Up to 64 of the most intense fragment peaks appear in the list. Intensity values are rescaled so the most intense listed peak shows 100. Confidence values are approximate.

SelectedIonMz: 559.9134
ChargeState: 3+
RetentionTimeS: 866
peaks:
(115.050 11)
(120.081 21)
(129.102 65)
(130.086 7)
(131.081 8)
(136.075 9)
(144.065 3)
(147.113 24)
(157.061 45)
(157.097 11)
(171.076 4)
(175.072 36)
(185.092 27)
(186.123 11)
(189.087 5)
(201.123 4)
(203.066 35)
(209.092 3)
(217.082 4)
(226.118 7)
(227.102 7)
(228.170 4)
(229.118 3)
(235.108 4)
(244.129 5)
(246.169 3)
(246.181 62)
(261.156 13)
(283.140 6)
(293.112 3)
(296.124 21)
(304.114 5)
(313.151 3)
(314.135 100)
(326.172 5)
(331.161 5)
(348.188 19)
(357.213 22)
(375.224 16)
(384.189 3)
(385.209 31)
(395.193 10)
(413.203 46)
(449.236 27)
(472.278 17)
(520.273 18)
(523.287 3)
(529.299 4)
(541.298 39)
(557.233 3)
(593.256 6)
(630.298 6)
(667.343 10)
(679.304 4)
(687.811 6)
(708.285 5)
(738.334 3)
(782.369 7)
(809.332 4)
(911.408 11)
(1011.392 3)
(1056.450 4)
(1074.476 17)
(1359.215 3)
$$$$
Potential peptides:
- SDTN[+0.9840]GKYEDFATSNK [99%]
PTMs: deamidation on N4
Chemical formula: C70H104N18O30
Theoretical neutral mass: 1676.7166 Da
Precursor mass error: +1.1 ppm
Share of listed intensity explained: 39%
Backbone bonds with an ion: 12 of 14
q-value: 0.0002
Observed mass: 1676.718 Da
Order taken from the database: S1-D2, G5-K6
Annotation:
ion	m/z
y1-H2O	129.102
a2	175.072
b2	203.066
y4	449.236
y1	147.113
imm. F	120.081
y3	348.188
y5	520.273
y9	1074.476
y2	261.156
y8	911.408
y6	667.343
imm. Y	136.075
y2++	131.081
y1-NH3	130.086
y7	782.369
y12++	687.811
y11++	630.298
y3-NH3	331.161
b3	304.114
y2-NH3	244.129
y12-NH3++	679.304
b9	1011.392
y13++	738.334

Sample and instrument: The enzyme used for digestion was trypsin. Acquired on Q Exactive.